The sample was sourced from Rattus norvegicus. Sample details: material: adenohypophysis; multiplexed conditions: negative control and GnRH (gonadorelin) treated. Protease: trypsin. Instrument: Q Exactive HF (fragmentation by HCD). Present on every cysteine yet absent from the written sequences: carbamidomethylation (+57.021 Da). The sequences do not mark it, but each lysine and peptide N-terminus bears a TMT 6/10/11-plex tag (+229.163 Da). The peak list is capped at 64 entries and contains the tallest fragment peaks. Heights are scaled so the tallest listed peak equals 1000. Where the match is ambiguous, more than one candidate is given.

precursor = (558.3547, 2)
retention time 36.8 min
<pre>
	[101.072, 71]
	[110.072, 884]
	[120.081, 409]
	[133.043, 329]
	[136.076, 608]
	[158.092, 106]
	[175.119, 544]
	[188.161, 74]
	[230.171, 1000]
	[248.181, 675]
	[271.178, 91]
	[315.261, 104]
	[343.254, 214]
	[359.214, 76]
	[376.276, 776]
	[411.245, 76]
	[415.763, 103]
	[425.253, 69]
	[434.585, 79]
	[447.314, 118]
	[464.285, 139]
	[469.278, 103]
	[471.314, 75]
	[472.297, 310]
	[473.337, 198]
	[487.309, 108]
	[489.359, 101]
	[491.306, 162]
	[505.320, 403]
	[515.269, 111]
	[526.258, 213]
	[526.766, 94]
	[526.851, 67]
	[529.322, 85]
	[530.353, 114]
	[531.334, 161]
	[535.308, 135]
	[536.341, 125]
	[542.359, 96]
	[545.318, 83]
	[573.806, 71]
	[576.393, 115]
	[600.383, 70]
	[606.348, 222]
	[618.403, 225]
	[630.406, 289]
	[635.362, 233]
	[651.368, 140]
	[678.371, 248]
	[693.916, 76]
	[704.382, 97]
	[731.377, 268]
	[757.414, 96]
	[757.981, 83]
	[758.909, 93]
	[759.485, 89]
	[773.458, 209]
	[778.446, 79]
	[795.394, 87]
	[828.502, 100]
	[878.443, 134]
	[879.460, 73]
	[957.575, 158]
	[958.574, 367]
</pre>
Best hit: LTSVPTLR [strong, 90%]
Mods: only the fixed ones; Formula: C47[13C]4H91N12[15N]O14; Monoisotopic mass: 1114.6913 Da; Mass error: +3.2 ppm; Bond coverage: 5 of 7; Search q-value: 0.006; Species: Rattus norvegicus; Measured neutral mass: 1114.695 Da
Assigned peaks: 158.092 -> y1-NH3, 175.119 -> y1, 230.171 -> cleaved tag, 271.178 -> y2-NH3, 315.261 -> a1, 343.254 -> b1, 469.278 -> y4-NH3, 531.334 -> b3, 630.406 -> b4, 773.458 -> y7, 828.502 -> b6